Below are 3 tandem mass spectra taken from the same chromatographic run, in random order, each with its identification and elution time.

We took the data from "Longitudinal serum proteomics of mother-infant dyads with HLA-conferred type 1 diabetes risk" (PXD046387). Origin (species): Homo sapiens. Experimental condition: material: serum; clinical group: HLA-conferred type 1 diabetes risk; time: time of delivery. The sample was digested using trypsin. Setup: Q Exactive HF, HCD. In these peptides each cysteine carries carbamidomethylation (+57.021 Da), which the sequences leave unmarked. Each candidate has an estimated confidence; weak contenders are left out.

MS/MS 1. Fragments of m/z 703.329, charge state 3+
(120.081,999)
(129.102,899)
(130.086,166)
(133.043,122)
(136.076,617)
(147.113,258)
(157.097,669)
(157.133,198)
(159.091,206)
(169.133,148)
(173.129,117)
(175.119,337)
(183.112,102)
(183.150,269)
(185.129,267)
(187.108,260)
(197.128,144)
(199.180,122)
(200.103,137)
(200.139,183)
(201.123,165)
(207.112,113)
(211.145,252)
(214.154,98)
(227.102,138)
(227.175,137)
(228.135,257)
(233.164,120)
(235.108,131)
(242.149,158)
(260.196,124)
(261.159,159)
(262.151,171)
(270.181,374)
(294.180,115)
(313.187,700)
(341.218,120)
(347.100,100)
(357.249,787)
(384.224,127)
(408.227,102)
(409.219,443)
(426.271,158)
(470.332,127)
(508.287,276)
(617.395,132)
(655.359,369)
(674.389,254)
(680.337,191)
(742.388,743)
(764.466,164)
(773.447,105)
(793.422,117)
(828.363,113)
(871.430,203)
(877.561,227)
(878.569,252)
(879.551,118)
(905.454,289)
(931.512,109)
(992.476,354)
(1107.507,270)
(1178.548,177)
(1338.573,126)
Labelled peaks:
y1	175.119
y2	262.151
y3	409.219
y4	508.287
y5	655.359
y6	742.388
y7	905.454
y8	992.476
y9	1107.507
y10	1178.548
y11	1338.573
b1	157.097
b2	270.181
b3	384.224
a1	129.102
internal-LN-28	200.139
internal-SF-28	207.112
internal-LN	228.135
internal-SF	235.108
internal-LNL	341.218
internal-CAD	347.100
Imm-F	120.081
Imm-C(cam)	133.043
Imm-Y	136.076
Candidates, best first:
#1 (carb)-LLNLDGTCADSYSFVFSR (0.85)
Recorded at 40.2 min

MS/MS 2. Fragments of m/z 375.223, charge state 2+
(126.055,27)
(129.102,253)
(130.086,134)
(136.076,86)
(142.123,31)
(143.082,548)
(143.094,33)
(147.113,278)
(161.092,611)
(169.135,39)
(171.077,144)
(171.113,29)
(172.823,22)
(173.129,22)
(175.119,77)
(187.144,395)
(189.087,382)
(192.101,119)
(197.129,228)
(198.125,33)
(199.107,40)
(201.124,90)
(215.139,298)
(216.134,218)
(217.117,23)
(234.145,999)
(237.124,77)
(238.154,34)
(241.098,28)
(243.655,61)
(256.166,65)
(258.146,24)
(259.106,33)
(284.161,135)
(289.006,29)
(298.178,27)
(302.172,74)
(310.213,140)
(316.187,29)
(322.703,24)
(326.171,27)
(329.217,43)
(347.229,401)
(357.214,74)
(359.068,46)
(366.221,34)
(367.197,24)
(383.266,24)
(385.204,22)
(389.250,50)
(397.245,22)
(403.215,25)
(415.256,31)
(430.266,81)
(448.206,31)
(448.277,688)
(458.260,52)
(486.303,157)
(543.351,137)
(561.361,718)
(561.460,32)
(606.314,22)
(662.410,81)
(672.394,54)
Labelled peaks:
y1	147.113
y2	234.145
y3	347.229
y4	448.277
y5	561.361
y6	662.410
b2	189.087
b3	302.172
b4	403.215
y1-18	129.102
y1-17	130.086
y2-18	216.134
y2-17	217.117
y3-18	329.217
y4-18	430.266
y5-18	543.351
y6-18^2+	322.703
b2-18	171.077
b3-18	284.161
a2	161.092
precursor-18^2+	366.221
internal-LS-28	173.129
internal-TL-28	187.144
internal-TL-18	197.129
internal-LS	201.124
internal-TL	215.139
internal-TLT-18	298.178
internal-TLT	316.187
internal-LTLS	415.256
Candidates, best first:
#1 STLTLSK (0.99)
Recorded at 12.7 min

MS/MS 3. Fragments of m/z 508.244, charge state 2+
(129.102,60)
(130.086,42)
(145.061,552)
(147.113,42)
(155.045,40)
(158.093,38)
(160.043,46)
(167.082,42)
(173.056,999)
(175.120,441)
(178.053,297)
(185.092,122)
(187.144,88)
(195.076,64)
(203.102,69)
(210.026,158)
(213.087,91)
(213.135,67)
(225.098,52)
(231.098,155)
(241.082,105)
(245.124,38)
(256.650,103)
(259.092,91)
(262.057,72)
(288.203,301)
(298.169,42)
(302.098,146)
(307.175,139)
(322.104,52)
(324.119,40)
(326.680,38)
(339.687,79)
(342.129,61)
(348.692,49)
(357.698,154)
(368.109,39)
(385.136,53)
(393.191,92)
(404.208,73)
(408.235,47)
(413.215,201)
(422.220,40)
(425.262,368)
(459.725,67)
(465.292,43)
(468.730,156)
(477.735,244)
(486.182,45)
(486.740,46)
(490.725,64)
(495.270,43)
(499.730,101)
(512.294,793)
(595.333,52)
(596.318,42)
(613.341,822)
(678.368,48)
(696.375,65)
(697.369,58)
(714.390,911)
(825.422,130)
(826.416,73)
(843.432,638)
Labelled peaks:
y1	175.120
y2	288.203
y3	425.262
y4	512.294
y4^2+	256.650
y5	613.341
y5^2+	307.175
y6	714.390
y6^2+	357.698
y7	843.432
y7^2+	422.220
b1	173.056
b2	302.098
y1-17	158.093
y3-17	408.235
y4-17	495.270
y5-18	595.333
y5-17	596.318
y5-18^2+	298.169
y6-18	696.375
y6-17	697.369
y6-18^2+	348.692
y7-18	825.422
y7-18^2+	413.215
b3-18	385.136
b4-18	486.182
a1	145.061
precursor-17^2+	499.730
internal-TT-18	185.092
internal-TT	203.102
internal-ET-18	213.087
internal-SH	225.098
internal-ET	231.098
Candidates, best first:
#1 (carb)-EETTSHLR (0.90)
Recorded at 9.1 min